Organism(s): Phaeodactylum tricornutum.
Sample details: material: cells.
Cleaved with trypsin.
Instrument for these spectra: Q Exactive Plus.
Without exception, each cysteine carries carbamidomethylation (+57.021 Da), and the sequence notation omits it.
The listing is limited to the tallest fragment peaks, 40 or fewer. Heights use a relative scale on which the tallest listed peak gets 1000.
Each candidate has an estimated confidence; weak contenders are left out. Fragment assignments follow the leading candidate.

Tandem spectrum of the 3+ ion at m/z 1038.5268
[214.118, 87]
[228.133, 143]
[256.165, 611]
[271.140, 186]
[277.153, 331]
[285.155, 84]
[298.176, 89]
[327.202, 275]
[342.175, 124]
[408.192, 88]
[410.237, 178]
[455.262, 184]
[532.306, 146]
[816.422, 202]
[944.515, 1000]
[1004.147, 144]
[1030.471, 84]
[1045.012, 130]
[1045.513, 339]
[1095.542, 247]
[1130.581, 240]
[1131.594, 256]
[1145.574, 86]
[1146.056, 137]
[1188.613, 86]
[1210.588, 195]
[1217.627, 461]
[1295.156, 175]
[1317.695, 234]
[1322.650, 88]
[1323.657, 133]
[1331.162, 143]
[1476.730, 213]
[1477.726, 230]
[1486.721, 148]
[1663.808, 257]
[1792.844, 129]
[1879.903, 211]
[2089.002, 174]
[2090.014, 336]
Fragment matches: y8 944.515, y9 1130.581, y10 1217.627, y12 1476.730, y17 2089.002, y17^2 1045.012, y18^2 1095.542, b3 256.165, b4 327.202, b5 455.262, y26-NH3^2 1477.726, b18-NH3 1879.903, AQA internal 271.140, VTP internal 298.176, y9 iso1 1131.594, y17 iso1 2090.014
Top candidate: AAIAQAGLEVTPLSEWCVSWPSSEQLRK
ID confidence: 0.90
Formula: C138H217N37O43S
Bond coverage: 9 of 27
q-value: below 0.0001
Measured neutral mass: 3112.559 Da
Order not fixed by the main ion series: A1-I3, A6-V10, P12-W16, C17-V18, P21-K28